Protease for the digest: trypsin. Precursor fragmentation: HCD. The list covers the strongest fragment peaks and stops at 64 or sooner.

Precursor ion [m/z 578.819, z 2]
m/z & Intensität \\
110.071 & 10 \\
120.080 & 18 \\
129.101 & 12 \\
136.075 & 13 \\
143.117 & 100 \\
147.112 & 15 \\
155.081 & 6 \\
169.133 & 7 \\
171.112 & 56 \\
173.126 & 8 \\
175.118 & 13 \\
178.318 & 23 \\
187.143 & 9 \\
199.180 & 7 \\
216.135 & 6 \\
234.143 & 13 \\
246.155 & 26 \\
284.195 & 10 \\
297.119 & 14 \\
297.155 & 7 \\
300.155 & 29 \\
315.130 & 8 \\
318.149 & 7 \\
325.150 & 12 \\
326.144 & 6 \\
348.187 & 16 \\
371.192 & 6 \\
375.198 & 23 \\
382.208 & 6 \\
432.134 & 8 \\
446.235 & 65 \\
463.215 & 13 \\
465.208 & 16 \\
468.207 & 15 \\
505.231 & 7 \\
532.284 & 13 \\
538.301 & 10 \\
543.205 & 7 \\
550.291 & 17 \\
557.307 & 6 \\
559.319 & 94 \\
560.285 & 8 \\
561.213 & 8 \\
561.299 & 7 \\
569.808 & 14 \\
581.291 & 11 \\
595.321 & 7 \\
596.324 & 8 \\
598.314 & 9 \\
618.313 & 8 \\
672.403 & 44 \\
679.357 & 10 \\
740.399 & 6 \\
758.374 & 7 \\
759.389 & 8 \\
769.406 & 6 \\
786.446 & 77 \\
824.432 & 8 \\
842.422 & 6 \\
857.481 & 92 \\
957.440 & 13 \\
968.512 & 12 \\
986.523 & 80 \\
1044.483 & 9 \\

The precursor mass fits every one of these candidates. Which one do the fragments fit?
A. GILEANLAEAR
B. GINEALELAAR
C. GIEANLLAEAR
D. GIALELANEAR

Option C. b and y ions matched to peaks: 9 for A, 7 for B, 13 for C and 6 for D.

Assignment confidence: firm
Fragment matches:
* 175.118 = y_1
* 246.155 = y_2
* 375.198 = y_3
* 446.235 = y_4
* 559.319 = y_5
* 672.403 = y_6
* 786.446 = y_7
* 857.481 = y_8
* 986.523 = y_9
* 171.112 = b_2
* 300.155 = b_3
* 371.192 = b_4
* 598.314 = b_6
* 968.512 = y_9-H2O
* 468.207 = b_5-NH3
* 581.291 = b_6-NH3
* 143.117 = a_2
* 569.808 = precursor-H2O++
* 297.119 = internal EAN-H2O
* 315.130 = internal EAN